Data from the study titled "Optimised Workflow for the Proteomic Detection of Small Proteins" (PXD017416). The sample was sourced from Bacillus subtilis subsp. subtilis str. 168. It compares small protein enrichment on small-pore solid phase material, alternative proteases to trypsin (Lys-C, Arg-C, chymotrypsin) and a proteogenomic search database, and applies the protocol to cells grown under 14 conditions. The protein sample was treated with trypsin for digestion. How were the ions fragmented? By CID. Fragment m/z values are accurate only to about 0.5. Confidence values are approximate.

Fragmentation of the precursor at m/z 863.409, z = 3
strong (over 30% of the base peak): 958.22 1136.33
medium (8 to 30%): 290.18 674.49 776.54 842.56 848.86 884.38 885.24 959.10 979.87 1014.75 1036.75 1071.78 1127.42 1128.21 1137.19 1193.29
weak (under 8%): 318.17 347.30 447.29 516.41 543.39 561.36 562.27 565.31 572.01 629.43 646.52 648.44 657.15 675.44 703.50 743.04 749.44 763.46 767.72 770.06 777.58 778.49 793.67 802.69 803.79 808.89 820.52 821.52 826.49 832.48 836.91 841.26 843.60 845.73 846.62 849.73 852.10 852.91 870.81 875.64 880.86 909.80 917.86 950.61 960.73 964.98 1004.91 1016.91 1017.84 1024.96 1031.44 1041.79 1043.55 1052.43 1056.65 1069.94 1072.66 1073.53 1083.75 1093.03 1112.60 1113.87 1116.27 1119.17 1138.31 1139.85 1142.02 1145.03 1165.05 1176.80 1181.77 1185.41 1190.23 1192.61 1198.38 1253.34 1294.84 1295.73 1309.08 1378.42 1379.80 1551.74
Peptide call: (+57.02)-FLENLFSEQEIEYLSHEEFK [strong, 85%]
Modifications: carbamidomethylation on the N-terminus; Formula: C119H170N26O39; Theoretical neutral mass: 2587.2119 Da; Share of listed intensity explained: 49%; Backbone bonds with an ion: 8 of 19; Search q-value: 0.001; Measured neutral mass: 2587.205 Da; Order not shown by the fragments: S7-I11, Y13-K20
Fragment assignments: 290.18 (a2), 318.17 (b2), 447.29 (b3), 561.36 (b4), 562.27 (b4+i), 674.49 (b5), 675.44 (b5+i), 776.54 (y6 or y12^2), 875.64 (y14-H2O^2), 884.38 (y14^2), 958.22 (y15^2), 1014.75 (y16^2), 1052.43 (y8), 1071.78 (y17^2), 1127.42 (y18-H2O^2 or y18-NH3^2), 1136.33 (y18^2), 1181.77 (y9), 1192.61 (y19^2)